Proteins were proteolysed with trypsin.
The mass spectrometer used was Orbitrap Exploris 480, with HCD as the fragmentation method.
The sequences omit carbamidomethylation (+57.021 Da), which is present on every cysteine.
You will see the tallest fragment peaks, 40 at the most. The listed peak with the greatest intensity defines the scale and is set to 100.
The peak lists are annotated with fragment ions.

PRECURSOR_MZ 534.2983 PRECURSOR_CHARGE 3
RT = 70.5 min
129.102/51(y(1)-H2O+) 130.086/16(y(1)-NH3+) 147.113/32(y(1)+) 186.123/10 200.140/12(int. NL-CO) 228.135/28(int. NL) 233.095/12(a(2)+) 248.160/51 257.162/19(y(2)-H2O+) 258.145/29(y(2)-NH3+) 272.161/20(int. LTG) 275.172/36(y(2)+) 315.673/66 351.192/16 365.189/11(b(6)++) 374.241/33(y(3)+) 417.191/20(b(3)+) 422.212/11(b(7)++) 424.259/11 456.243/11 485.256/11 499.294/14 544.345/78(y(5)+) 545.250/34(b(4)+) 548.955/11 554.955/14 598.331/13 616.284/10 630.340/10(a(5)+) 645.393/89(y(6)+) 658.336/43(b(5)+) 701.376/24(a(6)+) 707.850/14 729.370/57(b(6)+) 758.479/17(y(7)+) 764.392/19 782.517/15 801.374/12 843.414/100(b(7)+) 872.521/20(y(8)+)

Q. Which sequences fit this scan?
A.
1. MERQLANLTGLVQK (almost certain, 99%)

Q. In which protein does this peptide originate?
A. Coiled-coil domain-containing protein AGAP005037 isoform X1 (LOC113504335, A0A7E5WNY7), residues 1026 to 1039.

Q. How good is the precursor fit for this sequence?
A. By calculation the m/z is 534.2995, which means an error of -2.2 ppm.

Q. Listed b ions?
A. b3, b4, b5, b6 and b7.

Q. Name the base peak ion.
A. At m/z 843.414: b(7)+, corresponding to the first 7 residues (MERQLAN), charge 1+.